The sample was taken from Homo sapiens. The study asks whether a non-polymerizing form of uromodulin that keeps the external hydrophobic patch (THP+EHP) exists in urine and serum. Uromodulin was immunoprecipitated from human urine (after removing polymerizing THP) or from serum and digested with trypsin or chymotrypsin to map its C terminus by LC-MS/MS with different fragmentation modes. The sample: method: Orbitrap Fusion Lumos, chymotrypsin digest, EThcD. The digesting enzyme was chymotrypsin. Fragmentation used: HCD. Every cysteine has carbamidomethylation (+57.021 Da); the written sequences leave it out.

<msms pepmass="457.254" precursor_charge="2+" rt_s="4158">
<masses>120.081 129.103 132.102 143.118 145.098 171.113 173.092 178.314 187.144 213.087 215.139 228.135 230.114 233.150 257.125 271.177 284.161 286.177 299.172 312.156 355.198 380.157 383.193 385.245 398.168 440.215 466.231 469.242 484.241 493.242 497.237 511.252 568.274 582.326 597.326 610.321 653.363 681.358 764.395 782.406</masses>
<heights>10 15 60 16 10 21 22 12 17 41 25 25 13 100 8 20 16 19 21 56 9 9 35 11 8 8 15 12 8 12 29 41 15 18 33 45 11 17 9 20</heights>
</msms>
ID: IGGAPDVATL
Conf.: 99%
Chemical formula: C40H68N10O14; Monoisotopic mass: 912.4916 Da; Bond coverage: 7 of 9; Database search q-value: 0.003; Source protein: Basement membrane-specific heparan sulfate proteoglycan core protein (HSPG2, P98160); Protein positions: 4334-4343; Species: Homo sapiens; Neutral mass: 912.493 Da; Stretches of unproven order: I1-G2, P5-D6
Fragment matches: {"132.102": "y(1)", "143.118": "a(2)", "145.098": "AT-CO internal", "171.113": "b(2)", "173.092": "AT internal", "213.087": "PD internal", "215.139": "y(2)-H2O", "228.135": "b(3)", "233.150": "y(2)", "271.177": "a(4)", "286.177": "y(3)-H2O", "299.172": "b(4)", "312.156": "PDV internal", "383.193": "APDV internal", "385.245": "y(4)-H2O", "484.241": "PDVAT internal", "493.242": "b(6)-H2O", "511.252": "b(6)", "582.326": "a(7)", "597.326": "y(6)-H2O", "610.321": "b(7)", "653.363": "a(8)", "681.358": "b(8)", "764.395": "b(9)-H2O", "782.406": "b(9)"}